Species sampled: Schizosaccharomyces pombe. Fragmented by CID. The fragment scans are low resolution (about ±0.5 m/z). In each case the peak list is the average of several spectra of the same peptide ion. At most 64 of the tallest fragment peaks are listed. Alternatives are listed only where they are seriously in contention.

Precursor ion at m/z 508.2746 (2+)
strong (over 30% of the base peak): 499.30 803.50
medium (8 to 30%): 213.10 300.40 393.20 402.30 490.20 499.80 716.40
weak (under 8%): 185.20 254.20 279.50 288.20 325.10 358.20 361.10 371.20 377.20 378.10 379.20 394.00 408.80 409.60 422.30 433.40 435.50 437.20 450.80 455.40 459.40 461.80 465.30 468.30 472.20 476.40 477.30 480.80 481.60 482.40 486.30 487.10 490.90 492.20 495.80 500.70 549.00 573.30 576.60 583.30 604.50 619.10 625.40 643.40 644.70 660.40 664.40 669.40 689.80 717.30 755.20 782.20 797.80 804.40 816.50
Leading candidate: VLSPADTANK, 0.98
Modifications: none; Elemental formula: C43H74N12O16; Calculated monoisotopic mass: 1014.5346 Da; Intensity explained: 63%; Cleavages seen: 4 of 9; Organism: Schizosaccharomyces pombe; Order not shown by the fragments: V1-L2, P4-A5, T7-K10
Annotation: 185.20 = a2, 213.10 = b2, 300.40 = b3, 379.20 = b4-H2O, 393.20 = y8-H2O(2+), 402.30 = y8(2+), 433.40 = y4, 468.30 = b5, 499.30 = precursor-H2O(2+), 583.30 = b6, 716.40 = y7, 717.30 = y7 isotope, 803.50 = y8, 804.40 = y8 isotope